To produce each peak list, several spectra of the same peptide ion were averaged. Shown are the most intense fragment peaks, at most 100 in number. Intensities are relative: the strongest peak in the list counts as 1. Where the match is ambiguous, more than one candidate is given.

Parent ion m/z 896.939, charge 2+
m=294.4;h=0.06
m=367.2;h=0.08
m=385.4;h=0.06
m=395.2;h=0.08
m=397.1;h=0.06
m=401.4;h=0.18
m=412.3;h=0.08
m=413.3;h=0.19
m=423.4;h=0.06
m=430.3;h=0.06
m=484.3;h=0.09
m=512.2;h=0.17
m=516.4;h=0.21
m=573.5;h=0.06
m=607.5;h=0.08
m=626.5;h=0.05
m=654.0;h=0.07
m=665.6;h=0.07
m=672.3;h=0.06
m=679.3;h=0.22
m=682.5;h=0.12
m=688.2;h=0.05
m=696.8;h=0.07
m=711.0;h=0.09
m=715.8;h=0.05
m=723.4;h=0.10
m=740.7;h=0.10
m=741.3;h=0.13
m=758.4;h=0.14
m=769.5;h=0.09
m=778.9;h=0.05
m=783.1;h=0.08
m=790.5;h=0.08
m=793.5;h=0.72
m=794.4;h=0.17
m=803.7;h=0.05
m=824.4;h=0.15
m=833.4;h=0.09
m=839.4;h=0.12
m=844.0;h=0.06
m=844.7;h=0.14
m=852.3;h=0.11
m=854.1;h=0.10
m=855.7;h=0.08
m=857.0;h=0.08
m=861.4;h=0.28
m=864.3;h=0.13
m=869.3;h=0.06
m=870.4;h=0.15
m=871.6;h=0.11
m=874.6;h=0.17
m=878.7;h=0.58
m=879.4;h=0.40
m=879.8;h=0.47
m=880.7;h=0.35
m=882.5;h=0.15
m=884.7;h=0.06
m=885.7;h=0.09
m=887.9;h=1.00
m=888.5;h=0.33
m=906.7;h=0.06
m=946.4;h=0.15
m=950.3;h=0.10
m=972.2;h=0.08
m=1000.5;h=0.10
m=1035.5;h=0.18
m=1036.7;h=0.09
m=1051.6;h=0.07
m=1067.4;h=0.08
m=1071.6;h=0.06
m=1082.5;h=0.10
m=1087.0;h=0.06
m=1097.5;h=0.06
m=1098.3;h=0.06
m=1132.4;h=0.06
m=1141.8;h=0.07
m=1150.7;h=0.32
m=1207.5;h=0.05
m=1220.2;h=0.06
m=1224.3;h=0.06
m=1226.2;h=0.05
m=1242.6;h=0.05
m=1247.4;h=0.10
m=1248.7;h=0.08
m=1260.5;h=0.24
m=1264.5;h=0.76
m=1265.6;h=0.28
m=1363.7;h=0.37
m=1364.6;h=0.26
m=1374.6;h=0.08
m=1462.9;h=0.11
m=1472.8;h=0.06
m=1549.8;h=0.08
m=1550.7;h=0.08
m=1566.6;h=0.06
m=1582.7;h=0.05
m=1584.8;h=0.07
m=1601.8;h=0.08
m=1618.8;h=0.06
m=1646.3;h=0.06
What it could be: {"QDSVVNDEINYDLIR": 0.99}
Formula: C76H121N21O29
Monoisotopic mass: 1791.8639 Da
Intensity explained: 49%
Bonds covered: 12 of 14
Organism: Schizosaccharomyces pombe
Stretches of unproven order: Q1-D2
Annotated peaks: {"y3": 401.4, "b4-18": 412.3, "b4-17": 413.3, "b4": 430.3, "b5-17": 512.2, "y4": 516.4, "b6-17": 626.5, "y5": 679.3, "y11^2": 682.5, "b7-17": 741.3, "b7": 758.4, "y6": 793.5, "y6 iso1": 794.4, "b8-18": 869.3, "b8-17": 870.4, "b8-17 iso1": 871.6, "p-18^2": 887.9, "y7": 906.7, "b9": 1000.5, "y8": 1035.5, "y8 iso1": 1036.7, "b10-17": 1097.5, "y9": 1150.7, "b11-17": 1260.5, "y10": 1264.5, "y10 iso1": 1265.6, "y11": 1363.7, "y11 iso1": 1364.6, "b12-18": 1374.6, "y12": 1462.9, "y13": 1549.8, "y13 iso1": 1550.7, "b14-17": 1601.8, "b14": 1618.8}

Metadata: The specimen is from Schizosaccharomyces pombe. Tandem mass spectra were obtained by CID. Fragment m/z values are accurate only to about 0.5.